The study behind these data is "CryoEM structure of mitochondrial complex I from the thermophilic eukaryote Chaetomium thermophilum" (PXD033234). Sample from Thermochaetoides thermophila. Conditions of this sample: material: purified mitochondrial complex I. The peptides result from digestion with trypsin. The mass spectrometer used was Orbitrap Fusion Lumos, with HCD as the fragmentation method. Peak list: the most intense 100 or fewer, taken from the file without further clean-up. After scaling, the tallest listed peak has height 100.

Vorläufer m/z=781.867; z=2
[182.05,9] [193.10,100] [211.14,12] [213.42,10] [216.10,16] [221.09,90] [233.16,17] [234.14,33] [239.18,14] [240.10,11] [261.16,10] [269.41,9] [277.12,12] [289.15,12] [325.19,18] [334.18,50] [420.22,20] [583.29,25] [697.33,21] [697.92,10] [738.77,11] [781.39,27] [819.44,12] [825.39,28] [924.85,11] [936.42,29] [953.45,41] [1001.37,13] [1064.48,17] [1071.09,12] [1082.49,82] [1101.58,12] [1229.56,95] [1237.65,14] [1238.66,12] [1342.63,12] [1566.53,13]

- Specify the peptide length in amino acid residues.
  The peptide has 12 residues.

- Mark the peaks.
  y2+: 234.14
y3+: 420.22
y4+: 583.29
y5+: 697.33
y6+: 825.39
y7+: 953.45
y8+: 1082.49
y9+: 1229.56
y10+: 1342.63
b2+: 221.09
b3+: 334.18
y7-NH3+: 936.42
y8-H2O+: 1064.48
a2+: 193.10
internal LF-CO: 233.16
internal LF: 261.16
internal FE: 277.12

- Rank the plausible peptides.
  * GYLFEQQNYWSK	0.99